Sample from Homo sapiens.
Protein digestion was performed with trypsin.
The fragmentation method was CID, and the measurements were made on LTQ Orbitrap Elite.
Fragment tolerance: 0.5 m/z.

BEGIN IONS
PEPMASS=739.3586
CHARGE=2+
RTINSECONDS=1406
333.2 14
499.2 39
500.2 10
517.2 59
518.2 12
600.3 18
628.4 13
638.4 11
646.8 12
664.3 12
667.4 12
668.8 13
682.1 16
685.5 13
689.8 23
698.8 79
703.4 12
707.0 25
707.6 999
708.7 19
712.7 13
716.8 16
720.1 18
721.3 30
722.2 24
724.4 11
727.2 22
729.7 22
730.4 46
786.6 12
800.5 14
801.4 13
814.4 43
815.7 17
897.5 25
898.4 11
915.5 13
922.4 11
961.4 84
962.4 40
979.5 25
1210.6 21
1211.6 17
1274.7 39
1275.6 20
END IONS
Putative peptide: [Formyl]-LSNRPAFM[Oxidation]PSEGK 0.55; [Formyl]-ISNRPAFM[Oxidation]PSEGK 0.35
Ions assigned (first sequence):
y3 333.2
y5 517.2
y5 13C 518.2
precursor-18^2 730.4
b7 814.4
b8 961.4
y9 979.5
b11 1274.7
b11 13C 1275.6